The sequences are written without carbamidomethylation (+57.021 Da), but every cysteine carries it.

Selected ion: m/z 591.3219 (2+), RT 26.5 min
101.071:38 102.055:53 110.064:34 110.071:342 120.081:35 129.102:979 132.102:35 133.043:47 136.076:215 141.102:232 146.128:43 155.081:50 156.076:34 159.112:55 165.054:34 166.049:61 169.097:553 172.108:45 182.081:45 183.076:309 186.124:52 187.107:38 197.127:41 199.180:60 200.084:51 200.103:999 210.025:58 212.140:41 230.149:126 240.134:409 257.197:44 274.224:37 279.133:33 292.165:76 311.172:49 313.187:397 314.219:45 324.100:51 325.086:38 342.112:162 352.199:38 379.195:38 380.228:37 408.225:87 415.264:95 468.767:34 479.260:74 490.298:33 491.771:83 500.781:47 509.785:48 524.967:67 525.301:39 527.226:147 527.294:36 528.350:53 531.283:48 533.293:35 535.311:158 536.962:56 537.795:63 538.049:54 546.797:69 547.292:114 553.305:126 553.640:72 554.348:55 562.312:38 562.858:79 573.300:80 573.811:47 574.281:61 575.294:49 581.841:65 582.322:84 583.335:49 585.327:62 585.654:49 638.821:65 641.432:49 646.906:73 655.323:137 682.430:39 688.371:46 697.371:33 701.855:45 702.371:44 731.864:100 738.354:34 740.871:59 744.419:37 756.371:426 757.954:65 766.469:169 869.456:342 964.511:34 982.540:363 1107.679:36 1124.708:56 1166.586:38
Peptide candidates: {"AQLITKGKCY": "high"}
Elemental formula: C52H88N14O15S; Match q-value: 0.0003
Fragment assignments: 182.081 (y1), 342.112 (y2), 527.226 (y4), 655.323 (y5), 756.371 (y6), 869.456 (y7), 982.540 (y8), 491.771 (y8^2), 200.103 (b2), 313.187 (b3), 500.781 (b9^2), 324.100 (y2-H2O), 738.354 (y6-H2O), 546.797 (y9-H2O^2), 547.292 (y9-NH3^2), 183.076 (b2-NH3), 172.108 (a2), 582.322 (precursor-H2O^2), 314.219 (internal-KGK), 415.264 (internal-TKGK), 101.071 (imm Q), 133.043 (imm C(cam)), 136.076 (imm Y)

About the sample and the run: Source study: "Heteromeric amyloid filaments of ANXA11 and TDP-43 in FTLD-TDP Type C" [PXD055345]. Organism of origin: Homo sapiens. The sample: material: prefrontal cortex, sarkosyl-insoluble filament extract; clinical group: FTLD-TDP type C; extract: sarkosyl-insoluble, chymotrypsin digest; fraction: 3. enzyme=chymotrypsin. Fragmentation was carried out by HCD, with Q Exactive Plus as the instrument.